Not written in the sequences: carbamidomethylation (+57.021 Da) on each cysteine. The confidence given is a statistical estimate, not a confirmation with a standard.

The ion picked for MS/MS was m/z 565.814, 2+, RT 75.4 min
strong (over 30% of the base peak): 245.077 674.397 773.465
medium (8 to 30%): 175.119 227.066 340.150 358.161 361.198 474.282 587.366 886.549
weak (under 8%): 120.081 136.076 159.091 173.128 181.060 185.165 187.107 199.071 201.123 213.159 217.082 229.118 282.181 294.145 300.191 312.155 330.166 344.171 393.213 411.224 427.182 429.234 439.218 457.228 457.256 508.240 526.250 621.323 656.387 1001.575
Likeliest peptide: EDLVSLLWR, firm, 99%
Elemental formula: C52H83N13O15
Matched intensity: 90%
Observed mass: 1129.613 Da
Stretches of unproven order: none
Annotated peaks: 159.091 is Imm-W, 173.128 is int(SL-CO), 175.119 is y1, 185.165 is int(LV-CO), 187.107 is int(VS), 201.123 is int(SL), 213.159 is int(LV), 217.082 is a2, 227.066 is b2-H2O, 229.118 is int(DL), 245.077 is b2, 282.181 is int(LVS-H2O), 300.191 is int(LVS), 330.166 is a3, 340.150 is b3-H2O, 344.171 is y2-NH3, 358.161 is b3, 361.198 is y2, 429.234 is a4, 439.218 is b4-H2O, 457.228 is b4, 457.256 is y3-NH3, 474.282 is y3, 526.250 is b5-H2O, 587.366 is y4, 656.387 is y5-H2O, 674.397 is y5, 773.465 is y6, 886.549 is y7, 1001.575 is y8

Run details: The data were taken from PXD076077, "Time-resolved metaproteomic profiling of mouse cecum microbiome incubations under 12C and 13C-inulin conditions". Digestion enzyme: trypsin. Tandem mass spectra were obtained on Orbitrap Fusion by means of HCD fragmentation.